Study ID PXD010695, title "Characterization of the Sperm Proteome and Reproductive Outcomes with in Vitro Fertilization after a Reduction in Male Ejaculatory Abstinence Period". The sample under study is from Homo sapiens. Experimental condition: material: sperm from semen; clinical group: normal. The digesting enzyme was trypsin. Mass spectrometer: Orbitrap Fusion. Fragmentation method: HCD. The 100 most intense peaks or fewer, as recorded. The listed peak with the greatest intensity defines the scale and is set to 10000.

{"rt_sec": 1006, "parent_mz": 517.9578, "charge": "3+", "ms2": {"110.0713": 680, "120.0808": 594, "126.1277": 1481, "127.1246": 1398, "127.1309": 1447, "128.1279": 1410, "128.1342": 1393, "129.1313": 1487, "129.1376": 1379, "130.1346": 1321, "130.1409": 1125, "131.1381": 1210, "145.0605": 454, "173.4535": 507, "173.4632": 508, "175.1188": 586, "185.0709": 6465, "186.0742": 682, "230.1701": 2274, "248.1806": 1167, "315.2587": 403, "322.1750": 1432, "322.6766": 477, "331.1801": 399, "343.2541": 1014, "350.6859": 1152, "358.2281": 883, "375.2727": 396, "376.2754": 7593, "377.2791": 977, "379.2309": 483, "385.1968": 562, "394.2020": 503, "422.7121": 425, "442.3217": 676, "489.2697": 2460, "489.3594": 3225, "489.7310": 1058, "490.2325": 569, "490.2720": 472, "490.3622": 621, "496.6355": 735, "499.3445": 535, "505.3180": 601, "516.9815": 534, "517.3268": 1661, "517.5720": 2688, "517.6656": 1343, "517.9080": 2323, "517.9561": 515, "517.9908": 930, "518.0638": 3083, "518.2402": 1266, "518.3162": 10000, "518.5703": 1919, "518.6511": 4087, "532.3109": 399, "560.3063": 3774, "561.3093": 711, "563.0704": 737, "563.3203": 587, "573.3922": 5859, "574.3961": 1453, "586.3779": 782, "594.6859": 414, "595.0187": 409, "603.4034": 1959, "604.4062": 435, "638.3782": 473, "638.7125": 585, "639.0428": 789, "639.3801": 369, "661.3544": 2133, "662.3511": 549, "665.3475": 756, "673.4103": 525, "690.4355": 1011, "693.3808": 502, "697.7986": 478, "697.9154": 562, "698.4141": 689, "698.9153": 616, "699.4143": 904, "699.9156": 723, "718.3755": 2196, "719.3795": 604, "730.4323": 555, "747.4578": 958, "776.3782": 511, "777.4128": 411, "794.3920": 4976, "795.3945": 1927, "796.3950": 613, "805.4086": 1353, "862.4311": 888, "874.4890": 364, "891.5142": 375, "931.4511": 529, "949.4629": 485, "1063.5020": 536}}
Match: (+229.16)-GAMATGSGSNLK(+229.16)
Chance of being right: 99%
Elemental formula: C59[13C]8H116N16[15N]2O21S; Intensity explained: 40%; Backbone bonds with an ion: 10 of 11; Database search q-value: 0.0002; From protein: Protein FAM209B (FAM209B, Q5JX69); Protein positions: 135-146; Species: Homo sapiens; Neutral mass: 1550.852 Da
Matched peaks: 376.2754 -> y1, 560.3063 -> b4, 489.3594 -> y2, 489.2697 -> b3, 230.1701 -> tag ion, 718.3755 -> b6, 661.3544 -> b5, 603.4034 -> y3, 129.1313 -> reporter ion, 126.1277 -> reporter ion, 127.1309 -> reporter ion, 128.1279 -> reporter ion, 127.1246 -> reporter ion, 128.1342 -> reporter ion, 129.1376 -> reporter ion, 805.4086 -> b7, 130.1346 -> reporter ion, 131.1381 -> reporter ion, 130.1409 -> reporter ion, 690.4355 -> y4, 377.2791 -> y1 isotope, 747.4578 -> y5, 862.4311 -> b8, 358.2281 -> b2, 586.3779 -> y3-NH3, 561.3093 -> b4 isotope, 719.3795 -> b6 isotope, 730.4323 -> y5-NH3, 1063.5020 -> b10, 931.4511 -> b9-H2O, 673.4103 -> y4-NH3, 517.9561 -> parent³⁺, 949.4629 -> b9, 145.0605 -> int GS, 604.4062 -> y3 isotope, 777.4128 -> a7, 532.3109 -> a4, 891.5142 -> y7, 874.4890 -> y7-NH3